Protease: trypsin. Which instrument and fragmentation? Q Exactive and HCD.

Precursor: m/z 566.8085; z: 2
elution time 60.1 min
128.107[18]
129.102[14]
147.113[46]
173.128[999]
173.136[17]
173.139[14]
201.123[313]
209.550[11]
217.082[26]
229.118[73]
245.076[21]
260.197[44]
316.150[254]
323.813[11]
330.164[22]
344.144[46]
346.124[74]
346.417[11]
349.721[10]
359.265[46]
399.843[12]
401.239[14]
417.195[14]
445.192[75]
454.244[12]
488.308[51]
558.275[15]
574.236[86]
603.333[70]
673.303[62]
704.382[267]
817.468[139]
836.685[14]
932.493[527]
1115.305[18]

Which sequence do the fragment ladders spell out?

The precursor's neutral mass is 1131.602 Da, given m/z 566.8085 and charge 2+.

Start at 19.018 (water plus a proton) and follow the y series from the C-terminus:
y1 147.113: +128.095 = K
y2 260.197: +113.084 = L/I
y3 359.265: +99.068 = V
y4 488.308: +129.043 = E
y5 603.333: +115.025 = D
y6 704.382: +101.049 = T
y7 817.468: +113.086 = L/I
y8 932.493: +115.025 = D
From the final y ion to the whole peptide (MH+): 200.12 = a gap (could be L/I + S, or T + V, in either order)

Series: b; read from: N-terminus; start: a proton (1.007):
b2 201.123: +200.116 = a gap (could be L/I + S, or T + V, in either order)
b3 316.150: +115.027 = D

From these steps alone: <gap 200.116>DLTDEVLK. Each L may be isoleucine.

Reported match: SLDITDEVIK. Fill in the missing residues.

Gap 200.116 -> SL (200.116)
Total: 1131.602 Da calculated, 1131.602 Da from the precursor.

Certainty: 99%
Ions assigned: y_1-H2O 129.10 | y_1 147.11 | a_2 173.13 | b_2 201.12 | internal TD 217.08 | internal LD 229.12 | internal DE 245.08 | y_2 260.20 | b_3 316.15 | internal DIT 330.16 | internal DEV 344.14 | internal TDE 346.12 | y_3 359.27 | internal DITD 445.19 | y_4 488.31 | y_5 603.33 | y_6 704.38 | y_7 817.47 | y_8 932.49